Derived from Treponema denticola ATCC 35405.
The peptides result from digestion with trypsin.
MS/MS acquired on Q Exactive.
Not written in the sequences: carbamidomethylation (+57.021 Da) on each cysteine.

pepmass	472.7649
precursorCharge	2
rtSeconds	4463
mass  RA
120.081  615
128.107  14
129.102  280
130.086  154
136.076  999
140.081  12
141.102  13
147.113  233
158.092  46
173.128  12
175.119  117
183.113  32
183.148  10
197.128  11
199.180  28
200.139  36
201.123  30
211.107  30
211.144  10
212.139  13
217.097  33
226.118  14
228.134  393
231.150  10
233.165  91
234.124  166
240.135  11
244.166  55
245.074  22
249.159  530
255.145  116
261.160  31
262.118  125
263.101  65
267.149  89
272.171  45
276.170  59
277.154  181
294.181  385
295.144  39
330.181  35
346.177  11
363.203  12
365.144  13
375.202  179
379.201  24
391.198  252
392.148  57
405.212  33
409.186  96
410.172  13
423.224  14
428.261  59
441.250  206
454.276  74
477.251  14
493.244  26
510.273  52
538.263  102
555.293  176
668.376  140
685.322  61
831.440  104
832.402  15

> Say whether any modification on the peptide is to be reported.
Negative.

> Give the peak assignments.
y1 147.113
y2 294.181
y3 441.250
y4 555.293
y5 668.376
y6 831.440
b2 277.154
y1-H2O 129.102
y1-NH3 130.086
y2-H2O 276.170
y4-NH3 538.263
a2 249.159
int IN-CO 200.139
int IN 228.134
int NF-CO 234.124
int NF 262.118
int FF-CO 267.149
int FF 295.144
int INF 375.202
int YIN 391.198
int NFF 409.186
F immonium 120.081
Y immonium 136.076

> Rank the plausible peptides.
IYINFFK
Confidence in the match: firm, 99%
Other possibilities: -

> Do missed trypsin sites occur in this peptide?
Zero.